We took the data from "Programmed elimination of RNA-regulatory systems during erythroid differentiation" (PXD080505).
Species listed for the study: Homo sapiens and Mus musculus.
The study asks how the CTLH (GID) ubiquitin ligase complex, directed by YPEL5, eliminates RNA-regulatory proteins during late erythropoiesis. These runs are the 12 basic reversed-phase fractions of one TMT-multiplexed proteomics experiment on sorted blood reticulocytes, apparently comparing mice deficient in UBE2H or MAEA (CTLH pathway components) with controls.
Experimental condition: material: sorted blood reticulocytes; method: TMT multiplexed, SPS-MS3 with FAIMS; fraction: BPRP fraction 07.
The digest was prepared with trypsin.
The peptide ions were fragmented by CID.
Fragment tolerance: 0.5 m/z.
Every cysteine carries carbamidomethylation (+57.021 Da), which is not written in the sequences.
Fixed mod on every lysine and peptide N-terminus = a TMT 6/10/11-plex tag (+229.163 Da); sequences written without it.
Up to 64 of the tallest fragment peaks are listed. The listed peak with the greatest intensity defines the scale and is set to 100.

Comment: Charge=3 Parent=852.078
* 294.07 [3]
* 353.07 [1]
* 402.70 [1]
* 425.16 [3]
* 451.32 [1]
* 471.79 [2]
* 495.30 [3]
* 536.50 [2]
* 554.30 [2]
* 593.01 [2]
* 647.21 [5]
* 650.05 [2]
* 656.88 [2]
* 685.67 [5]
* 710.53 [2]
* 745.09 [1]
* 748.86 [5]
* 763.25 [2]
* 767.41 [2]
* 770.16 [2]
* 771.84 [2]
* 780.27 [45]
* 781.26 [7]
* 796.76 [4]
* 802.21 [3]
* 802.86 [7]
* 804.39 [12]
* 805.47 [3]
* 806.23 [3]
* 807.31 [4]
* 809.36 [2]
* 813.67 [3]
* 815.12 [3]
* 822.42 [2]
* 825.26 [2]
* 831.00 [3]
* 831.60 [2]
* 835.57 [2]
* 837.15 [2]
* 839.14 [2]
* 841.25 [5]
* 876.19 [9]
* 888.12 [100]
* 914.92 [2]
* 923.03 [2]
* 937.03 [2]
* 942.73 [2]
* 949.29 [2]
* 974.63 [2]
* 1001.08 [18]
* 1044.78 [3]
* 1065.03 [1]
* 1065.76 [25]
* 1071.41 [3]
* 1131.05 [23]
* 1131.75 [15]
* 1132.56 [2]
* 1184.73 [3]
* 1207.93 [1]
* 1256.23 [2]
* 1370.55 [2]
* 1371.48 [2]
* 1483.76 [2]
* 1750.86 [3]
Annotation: {"294.07": "y2", "425.16": "y3", "780.27": "y6", "1370.55": "y11", "685.67": "y11 2+", "1750.86": "y15", "876.19": "y15 2+", "804.39": "b5", "1184.73": "b9", "650.05": "b10 2+", "888.12": "b14 2+", "1001.08": "b16 2+", "1065.76": "b17 2+", "1131.05": "b18 2+", "781.26": "y6 M+1", "805.47": "b5 M+1", "1371.48": "y11 M+1"}
Peptide candidates:
1. LQM[Oxidation]SVPGILNPHEIPEEMCD [very strong]
Mods: oxidation on M3 | Elemental formula: C106[13C]4H177N26[15N]O36S3 | Backbone bonds with an ion: 7 of 19 | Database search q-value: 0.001 | From protein: Exportin-1 (Xpo1, Q6P5F9) | Precursor neutral mass: 2553.212 Da | Order not fixed by the main ion series: L1-V5, P6-L9, P11-I14, P15-E16, C19-D20